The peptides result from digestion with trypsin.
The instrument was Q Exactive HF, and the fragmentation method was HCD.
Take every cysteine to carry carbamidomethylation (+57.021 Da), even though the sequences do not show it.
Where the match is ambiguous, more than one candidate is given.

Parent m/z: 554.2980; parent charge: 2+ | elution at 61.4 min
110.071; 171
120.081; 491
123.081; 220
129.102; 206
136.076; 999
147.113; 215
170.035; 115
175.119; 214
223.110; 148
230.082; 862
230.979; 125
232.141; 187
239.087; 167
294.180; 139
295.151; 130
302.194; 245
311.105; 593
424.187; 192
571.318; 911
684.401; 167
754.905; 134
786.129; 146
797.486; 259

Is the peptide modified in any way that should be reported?
Yes. The peptide carries the following: oxidation on M2.

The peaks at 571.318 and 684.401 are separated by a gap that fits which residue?
Measured gap 113.083 versus residue mass 113.084: a match to leucine or isoleucine (L/I).

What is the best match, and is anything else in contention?
  YM(+15.99)LIPLEGR 99%

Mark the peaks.
175.119 → y1
232.141 → y2
571.318 → y5
684.401 → y6
797.486 → y7
311.105 → b2
424.187 → b3
136.076 → imm(Y)

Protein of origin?
Uncharacterized protein (PTTT1_LOCUS49946, A0A8J9X9R7), residues 429 to 437.